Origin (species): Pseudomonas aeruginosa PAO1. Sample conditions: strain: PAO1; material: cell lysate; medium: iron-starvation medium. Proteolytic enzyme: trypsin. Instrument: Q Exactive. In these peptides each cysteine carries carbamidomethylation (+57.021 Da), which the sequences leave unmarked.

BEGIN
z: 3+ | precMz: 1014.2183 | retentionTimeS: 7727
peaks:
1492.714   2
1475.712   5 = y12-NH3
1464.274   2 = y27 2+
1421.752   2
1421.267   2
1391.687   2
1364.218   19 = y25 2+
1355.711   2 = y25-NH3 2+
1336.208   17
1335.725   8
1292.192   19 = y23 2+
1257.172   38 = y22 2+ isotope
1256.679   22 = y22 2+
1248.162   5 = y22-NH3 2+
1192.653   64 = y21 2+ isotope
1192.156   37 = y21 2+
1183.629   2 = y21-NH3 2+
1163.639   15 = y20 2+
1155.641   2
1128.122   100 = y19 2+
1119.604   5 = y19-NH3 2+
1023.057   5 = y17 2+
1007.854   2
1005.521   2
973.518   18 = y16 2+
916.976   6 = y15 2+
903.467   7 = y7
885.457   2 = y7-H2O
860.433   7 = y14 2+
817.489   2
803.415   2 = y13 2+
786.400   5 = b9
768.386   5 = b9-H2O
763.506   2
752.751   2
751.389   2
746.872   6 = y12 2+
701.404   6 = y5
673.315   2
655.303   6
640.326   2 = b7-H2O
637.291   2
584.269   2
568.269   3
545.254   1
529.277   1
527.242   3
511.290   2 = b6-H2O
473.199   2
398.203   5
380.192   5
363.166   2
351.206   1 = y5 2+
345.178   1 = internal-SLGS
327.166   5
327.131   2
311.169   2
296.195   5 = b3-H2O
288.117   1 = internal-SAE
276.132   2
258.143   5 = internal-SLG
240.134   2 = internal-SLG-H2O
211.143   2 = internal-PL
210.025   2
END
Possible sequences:
#1 ISLGSAEGAPLVLLNLPYTLDSDREIQR	very strong
Modified residues: none | Monoisotopic mass: 3039.6241 Da | Precursor error: +3.0 ppm | Intensity explained: 83% | Bond coverage: 15 of 27